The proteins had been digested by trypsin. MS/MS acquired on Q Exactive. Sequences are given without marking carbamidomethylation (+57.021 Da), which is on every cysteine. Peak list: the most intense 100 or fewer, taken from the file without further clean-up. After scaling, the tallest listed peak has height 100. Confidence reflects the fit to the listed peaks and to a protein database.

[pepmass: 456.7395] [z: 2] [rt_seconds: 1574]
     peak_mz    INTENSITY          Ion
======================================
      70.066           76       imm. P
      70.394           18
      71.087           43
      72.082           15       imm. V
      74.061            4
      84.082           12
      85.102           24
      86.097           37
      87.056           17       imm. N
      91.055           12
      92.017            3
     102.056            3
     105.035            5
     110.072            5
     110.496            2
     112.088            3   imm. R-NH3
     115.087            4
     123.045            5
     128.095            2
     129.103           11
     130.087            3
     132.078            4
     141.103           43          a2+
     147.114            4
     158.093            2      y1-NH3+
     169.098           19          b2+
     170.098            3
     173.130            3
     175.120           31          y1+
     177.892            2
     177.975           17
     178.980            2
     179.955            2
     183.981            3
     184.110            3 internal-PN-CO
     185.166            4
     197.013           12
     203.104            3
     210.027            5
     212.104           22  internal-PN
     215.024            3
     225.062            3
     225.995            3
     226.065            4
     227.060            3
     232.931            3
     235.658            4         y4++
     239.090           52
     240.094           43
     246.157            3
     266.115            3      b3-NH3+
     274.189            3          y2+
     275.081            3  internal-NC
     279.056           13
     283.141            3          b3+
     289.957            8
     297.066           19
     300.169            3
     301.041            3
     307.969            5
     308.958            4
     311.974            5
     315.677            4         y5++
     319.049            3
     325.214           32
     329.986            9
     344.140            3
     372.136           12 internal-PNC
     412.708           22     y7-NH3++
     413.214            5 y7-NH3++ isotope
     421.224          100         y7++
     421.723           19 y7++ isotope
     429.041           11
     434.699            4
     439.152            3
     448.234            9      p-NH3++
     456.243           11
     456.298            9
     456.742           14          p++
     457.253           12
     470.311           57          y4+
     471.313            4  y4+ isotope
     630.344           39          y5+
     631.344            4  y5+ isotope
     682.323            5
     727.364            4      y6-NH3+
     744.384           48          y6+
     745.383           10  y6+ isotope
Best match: APNCPVVR
Estimated confidence: almost certain, 99%
Mods: only the fixed ones; Elemental formula: C38H65N13O11S; Precursor mass error: -0.3 ppm; Share of listed intensity explained: 53%; Bond coverage: 6 of 7; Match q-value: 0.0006; Order taken from the database: P5-V6